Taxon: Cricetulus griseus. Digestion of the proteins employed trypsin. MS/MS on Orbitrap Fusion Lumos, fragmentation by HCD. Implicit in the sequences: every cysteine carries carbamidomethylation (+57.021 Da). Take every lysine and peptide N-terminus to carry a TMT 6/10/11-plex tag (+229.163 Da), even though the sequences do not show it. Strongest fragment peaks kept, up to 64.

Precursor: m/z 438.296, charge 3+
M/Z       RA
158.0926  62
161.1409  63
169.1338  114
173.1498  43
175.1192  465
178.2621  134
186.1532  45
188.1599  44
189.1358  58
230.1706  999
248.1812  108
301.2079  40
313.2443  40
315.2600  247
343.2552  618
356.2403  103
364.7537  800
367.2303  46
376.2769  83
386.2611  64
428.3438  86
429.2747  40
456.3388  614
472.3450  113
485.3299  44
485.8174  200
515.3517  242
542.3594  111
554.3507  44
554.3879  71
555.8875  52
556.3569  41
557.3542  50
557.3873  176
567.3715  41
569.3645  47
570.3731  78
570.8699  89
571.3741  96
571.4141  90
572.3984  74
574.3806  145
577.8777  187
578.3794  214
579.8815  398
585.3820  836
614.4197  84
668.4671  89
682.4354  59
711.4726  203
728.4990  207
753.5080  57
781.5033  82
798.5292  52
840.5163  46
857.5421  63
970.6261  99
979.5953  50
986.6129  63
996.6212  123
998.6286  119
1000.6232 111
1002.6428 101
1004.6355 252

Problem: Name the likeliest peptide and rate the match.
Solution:
#1 LLEPVKR (99%)

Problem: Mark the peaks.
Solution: 175.12 (y1+), 728.50 (y4+), 364.75 (y4++), 857.54 (y5+), 429.27 (y5++), 970.63 (y6+), 485.82 (y6++), 343.26 (b1+), 456.34 (b2+), 585.38 (b3+), 682.44 (b4+), 781.50 (b5+), 158.09 (y1-NH3+), 515.35 (y2-NH3+), 614.42 (y3-NH3+), 711.47 (y4-NH3+), 356.24 (y4-NH3++), 840.52 (y5-NH3+), 567.37 (b3-H2O+), 315.26 (a1+), 428.34 (a2+), 557.39 (a3+), 753.51 (a5+), 554.39 (PVK internal), 230.17 (tag ion)

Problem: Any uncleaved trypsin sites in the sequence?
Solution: 1, C-terminal to K6.

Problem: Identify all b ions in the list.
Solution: b1, b2, b3, b4 and b5.

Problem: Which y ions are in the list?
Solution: y1, y4, y5 and y6.